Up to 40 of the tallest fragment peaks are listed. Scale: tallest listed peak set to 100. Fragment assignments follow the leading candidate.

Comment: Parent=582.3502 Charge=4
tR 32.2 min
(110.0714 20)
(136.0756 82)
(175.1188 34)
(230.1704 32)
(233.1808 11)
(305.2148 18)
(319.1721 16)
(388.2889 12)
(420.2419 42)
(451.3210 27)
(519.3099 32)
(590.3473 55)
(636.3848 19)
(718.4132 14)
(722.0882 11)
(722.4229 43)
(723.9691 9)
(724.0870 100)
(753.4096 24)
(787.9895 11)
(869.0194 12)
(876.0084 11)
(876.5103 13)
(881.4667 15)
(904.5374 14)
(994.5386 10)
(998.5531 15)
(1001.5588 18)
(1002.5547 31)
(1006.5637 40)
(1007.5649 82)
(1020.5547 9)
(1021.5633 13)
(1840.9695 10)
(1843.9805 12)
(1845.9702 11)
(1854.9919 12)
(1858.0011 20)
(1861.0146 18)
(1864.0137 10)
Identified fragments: 175.1188 -> y_1; 319.1721 -> y_3; 869.0194 -> y_9++; 904.5374 -> y_10++; 636.3848 -> y_11+++; 420.2419 -> b_1; 519.3099 -> b_2; 590.3473 -> b_3; 753.4096 -> b_4; 881.4667 -> b_5; 136.0756 -> Imm-Y; 305.2148 -> tag ion
Match: (tmtpro)-DVAYQYVK(tmtpro)K(tmtpro)GSR
Probability: 0.99
Modifications: a TMTpro tag on the N-terminus, a TMTpro tag on K8 and a TMTpro tag on K9
Chemical formula: C87[13C]21H175N21[15N]6O28
Monoisotopic mass: 2325.3627 Da
Bonds covered: 7 of 11
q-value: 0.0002
Source protein: Single-stranded DNA-binding protein, mitochondrial (SSBP1, Q04837)
Location: 96-107
Residues whose order the peaks leave open: Y6-K9, G10-S11

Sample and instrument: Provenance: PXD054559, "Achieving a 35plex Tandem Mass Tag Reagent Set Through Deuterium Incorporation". The sample derives from Homo sapiens. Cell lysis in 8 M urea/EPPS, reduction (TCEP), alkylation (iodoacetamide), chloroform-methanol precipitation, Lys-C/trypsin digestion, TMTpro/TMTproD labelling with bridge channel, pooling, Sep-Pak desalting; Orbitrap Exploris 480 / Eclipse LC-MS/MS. Conditions of this sample: material: cells. The peptides result from digestion with trypsin. Ion dissociation was performed by HCD.